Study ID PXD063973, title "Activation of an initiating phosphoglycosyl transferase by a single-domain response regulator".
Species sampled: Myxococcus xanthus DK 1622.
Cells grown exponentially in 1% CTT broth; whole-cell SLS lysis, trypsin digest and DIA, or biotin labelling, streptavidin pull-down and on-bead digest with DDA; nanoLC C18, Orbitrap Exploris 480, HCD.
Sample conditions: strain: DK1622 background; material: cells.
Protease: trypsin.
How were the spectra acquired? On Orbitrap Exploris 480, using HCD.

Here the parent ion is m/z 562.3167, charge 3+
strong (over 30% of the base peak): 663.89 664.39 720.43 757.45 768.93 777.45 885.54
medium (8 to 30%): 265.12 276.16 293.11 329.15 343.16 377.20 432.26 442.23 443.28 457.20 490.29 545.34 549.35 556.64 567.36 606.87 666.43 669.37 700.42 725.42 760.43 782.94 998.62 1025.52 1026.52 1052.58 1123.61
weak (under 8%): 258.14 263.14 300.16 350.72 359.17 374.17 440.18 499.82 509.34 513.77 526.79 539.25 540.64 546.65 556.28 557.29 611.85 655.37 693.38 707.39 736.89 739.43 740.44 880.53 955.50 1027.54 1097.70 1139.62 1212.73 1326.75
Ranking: {"MNLNDVIKGPLITEK": 0.99}
PTMs: none | Formula: C74H129N19O23S | Calculated monoisotopic mass: 1683.9229 Da | Precursor error: +3.2 ppm | Intensity explained: 70% | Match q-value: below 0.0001 | Protein: Large ribosomal subunit protein uL23 (rplW, Q1D773) | Location: 1-15 | Taxon: Myxococcus xanthus
Assigned peaks:
* 258.14 = y(2)-H2O
* 276.16 = y(2)
* 329.15 = int(NDV)
* 343.16 = int(LND)
* 350.72 = y(6)++
* 359.17 = b(3)
* 377.20 = y(3)
* 442.23 = int(LNDV)
* 443.28 = y(8)++
* 457.20 = int(NLND)
* 490.29 = y(4)
* 499.82 = y(9)++
* 549.35 = y(10)++
* 556.64 = p-NH3+++
* 606.87 = y(11)++
* 655.37 = y(12)-NH3++
* 663.89 = y(12)++
* 664.39 = y(12)++ iso1
* 700.42 = y(6)
* 720.43 = y(13)++
* 739.43 = y(7)-H2O
* 757.45 = y(7)
* 768.93 = y(14)-NH3++
* 777.45 = y(14)++
* 885.54 = y(8)
* 998.62 = y(9)
* 1097.70 = y(10)
* 1212.73 = y(11)
* 1326.75 = y(12)